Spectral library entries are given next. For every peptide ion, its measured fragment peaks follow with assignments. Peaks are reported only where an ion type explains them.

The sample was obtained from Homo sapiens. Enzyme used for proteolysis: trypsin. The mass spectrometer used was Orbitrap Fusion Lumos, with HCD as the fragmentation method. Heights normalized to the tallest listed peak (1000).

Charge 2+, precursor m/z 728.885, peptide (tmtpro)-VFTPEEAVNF
• 120.081 → 93 = imm(F);
• 166.086 → 50 = y1;
• 199.108 → 52 = int TP;
• 214.118 → 49 = int VN;
• 227.102 → 238 = int PE;
• 263.103 → 148 = y2-NH3;
• 280.129 → 145 = y2;
• 305.214 → 36 = whole tag;
• 328.150 → 39 = int TPE;
• 338.135 → 40 = int PEE-H2O;
• 356.145 → 363 = int PEE;
• 376.288 → 36 = a1;
• 404.283 → 213 = b1;
• 427.182 → 86 = int PEEA;
• 551.352 → 228 = b2;
• 624.404 → 47 = a3;
• 634.389 → 167 = b3-H2O;
• 652.399 → 1000 = b3;
• 850.498 → 35 = a5;
• 878.494 → 307 = b5;
• 979.541 → 33 = a6;
• 1007.536 → 239 = b6;
• 1078.573 → 276 = b7;
• 1177.641 → 39 = b8
Reliability: high, 99%